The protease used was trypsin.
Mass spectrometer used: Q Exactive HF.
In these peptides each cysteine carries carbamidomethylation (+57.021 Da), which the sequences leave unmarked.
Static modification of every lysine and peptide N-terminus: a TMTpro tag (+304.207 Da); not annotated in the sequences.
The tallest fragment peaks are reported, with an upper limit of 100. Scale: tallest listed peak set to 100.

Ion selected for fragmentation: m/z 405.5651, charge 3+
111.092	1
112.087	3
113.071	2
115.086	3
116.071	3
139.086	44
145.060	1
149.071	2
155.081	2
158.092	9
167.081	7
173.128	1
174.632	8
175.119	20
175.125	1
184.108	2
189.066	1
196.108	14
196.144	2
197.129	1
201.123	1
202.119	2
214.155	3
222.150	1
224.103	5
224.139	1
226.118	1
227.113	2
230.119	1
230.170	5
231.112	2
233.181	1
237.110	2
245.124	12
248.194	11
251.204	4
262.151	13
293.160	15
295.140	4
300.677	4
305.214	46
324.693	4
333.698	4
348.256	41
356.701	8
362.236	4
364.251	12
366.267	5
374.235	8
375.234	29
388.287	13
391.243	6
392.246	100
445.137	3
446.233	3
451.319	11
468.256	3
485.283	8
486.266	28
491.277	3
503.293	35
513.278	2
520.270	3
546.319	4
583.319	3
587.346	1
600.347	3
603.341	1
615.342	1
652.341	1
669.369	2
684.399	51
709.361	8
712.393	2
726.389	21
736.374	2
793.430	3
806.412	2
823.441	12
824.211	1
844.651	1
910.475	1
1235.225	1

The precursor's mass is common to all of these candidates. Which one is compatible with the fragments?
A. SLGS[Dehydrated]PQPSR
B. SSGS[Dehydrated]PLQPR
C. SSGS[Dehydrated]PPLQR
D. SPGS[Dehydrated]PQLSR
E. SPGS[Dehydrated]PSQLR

D = SPGS[Dehydrated]PQLSR. Matched b and y fragment ions: 4 for A, 3 for B, 3 for C, 13 for D and 11 for E.

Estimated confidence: 0.90
What each peak is:
392.246  b1
684.399  a5
305.214  intact tag
139.086  internal-S[Dehydrated]P-CO
503.293  y4
375.234  y3
486.266  y4-NH3
726.389  y7
175.119  y1
262.151  y2
364.251  a1
245.124  y2-NH3
823.441  y8
158.092  y1-NH3
709.361  y7-NH3
485.283  y4-H2O
167.081  internal-S[Dehydrated]P
224.103  internal-PGS[Dehydrated]
295.140  internal-S[Dehydrated]PQ
300.677  y5(2+)
546.319  b3
600.347  y5
112.087  imm. R-NH3
583.319  y5-NH3
149.071  internal-S[Dehydrated]P-H2O
155.081  internal-PG
806.412  y8-NH3
669.369  y6
712.393  b5
652.341  y6-NH3
173.128  internal-LS-CO
587.346  a4
201.123  internal-LS
226.118  internal-PQ
615.342  b4